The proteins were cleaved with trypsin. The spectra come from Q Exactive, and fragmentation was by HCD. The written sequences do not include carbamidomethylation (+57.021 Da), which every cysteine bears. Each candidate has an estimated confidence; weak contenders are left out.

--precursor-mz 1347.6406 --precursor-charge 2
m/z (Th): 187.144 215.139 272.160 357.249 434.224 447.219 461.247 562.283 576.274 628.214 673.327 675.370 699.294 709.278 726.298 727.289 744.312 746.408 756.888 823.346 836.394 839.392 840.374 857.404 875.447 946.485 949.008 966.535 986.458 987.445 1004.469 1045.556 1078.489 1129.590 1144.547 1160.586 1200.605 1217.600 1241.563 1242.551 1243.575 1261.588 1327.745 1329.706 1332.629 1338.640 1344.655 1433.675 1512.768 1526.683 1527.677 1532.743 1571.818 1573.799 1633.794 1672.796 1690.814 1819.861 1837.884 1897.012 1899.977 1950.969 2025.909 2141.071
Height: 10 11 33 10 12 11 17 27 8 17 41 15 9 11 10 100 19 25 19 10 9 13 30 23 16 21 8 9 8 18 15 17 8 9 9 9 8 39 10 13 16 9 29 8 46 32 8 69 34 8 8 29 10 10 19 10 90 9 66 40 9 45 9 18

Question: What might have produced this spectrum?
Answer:
1. QTGEDNVLFGTVTN(deam)GDVAEAIQDATK: 99%

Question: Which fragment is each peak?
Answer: 434.224 -> y4, 562.283 -> y5, 675.370 -> y6, 746.408 -> y7, 875.447 -> y8, 946.485 -> y9, 1045.556 -> y10, 1160.586 -> y11, 1217.600 -> y12, 1332.629 -> y13, 1433.675 -> y14, 1532.743 -> y15, 1633.794 -> y16, 1690.814 -> y17, 1837.884 -> y18, 1950.969 -> y19, 744.312 -> b7, 857.404 -> b8, 1004.469 -> b9, 1672.796 -> y17-H2O, 727.289 -> b7-NH3, 839.392 -> b8-H2O, 840.374 -> b8-NH3, 986.458 -> b9-H2O, 987.445 -> b9-NH3, 1344.655 -> b13-H2O, 1338.640 -> prec-H2O++